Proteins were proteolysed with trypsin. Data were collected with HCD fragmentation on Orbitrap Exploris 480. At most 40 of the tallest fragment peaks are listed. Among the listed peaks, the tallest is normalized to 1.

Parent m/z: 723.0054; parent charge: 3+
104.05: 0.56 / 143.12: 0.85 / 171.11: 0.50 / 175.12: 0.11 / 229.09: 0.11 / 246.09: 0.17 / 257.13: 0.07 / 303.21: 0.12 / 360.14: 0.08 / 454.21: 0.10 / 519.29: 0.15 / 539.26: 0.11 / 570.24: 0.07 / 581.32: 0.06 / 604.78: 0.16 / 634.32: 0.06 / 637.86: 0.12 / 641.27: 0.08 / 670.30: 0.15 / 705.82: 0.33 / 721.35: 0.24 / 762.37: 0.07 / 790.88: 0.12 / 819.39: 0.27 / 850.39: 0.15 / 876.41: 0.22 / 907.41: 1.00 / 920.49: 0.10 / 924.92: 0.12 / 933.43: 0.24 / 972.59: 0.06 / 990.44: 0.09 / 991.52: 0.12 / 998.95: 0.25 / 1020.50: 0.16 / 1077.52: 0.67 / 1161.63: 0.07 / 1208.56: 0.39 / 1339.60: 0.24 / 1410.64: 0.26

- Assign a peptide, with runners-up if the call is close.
  AVMNNGGIAMMGIGESDSEKR - high

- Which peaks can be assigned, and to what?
  m/z 104.05: imm M
m/z 143.12: a2
m/z 171.11: b2
m/z 175.12: y1
m/z 229.09: int. NN
m/z 246.09: int. MN
m/z 303.21: y2
m/z 360.14: int. MNN
m/z 454.21: y8^2
m/z 519.29: y4
m/z 539.26: y10^2
m/z 570.24: b6-NH3
m/z 604.78: y11^2
m/z 634.32: y5
m/z 670.30: y12^2
m/z 705.82: y13^2
m/z 721.35: y6
m/z 762.37: y14^2
m/z 790.88: y15^2
m/z 819.39: y16^2
m/z 850.39: y7
m/z 876.41: y17^2
m/z 907.41: y8
m/z 924.92: y18-NH3^2
m/z 933.43: y18^2
m/z 990.44: y19-NH3^2
m/z 998.95: y19^2
m/z 1020.50: y9
m/z 1077.52: y10
m/z 1208.56: y11
m/z 1339.60: y12
m/z 1410.64: y13

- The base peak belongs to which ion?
  m/z 907.41: y8, the last 8 residues (GESDSEKR), charge 1+.

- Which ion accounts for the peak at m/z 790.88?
  At m/z 790.88 the ion is y15^2, which denotes the last 15 residues (GIAMMGIGESDSEKR), charge 2+.